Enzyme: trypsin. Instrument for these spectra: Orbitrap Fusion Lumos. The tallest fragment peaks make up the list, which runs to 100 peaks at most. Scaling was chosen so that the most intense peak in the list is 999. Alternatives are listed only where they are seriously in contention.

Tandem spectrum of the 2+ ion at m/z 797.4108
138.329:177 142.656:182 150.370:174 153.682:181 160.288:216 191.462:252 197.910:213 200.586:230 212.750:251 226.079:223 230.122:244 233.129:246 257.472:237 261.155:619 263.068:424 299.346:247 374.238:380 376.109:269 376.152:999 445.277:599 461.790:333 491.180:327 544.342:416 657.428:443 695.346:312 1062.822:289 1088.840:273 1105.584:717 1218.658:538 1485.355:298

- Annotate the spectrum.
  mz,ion
261.155,y2
374.238,y3
445.277,y4
544.342,y5
657.428,y6
1105.584,y10
1218.658,y11
376.152,b3
263.068,DM(+15.99) internal
491.180,DM(+15.99)LD internal

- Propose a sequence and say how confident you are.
  IDM(+15.99)LDFADLVALNK (high)

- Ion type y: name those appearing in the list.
  y2, y3, y4, y5, y6, y10 and y11.

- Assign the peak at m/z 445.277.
  At m/z 445.277 the ion is y4, which denotes the last 4 residues (ALNK), charge 1+.

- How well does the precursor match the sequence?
  Compared with the calculated m/z (797.4133), the error amounts to -3.1 ppm.

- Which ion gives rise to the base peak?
  The peak at m/z 376.152 is the ion b3, which here means the first 3 residues (IDM), charge 1+.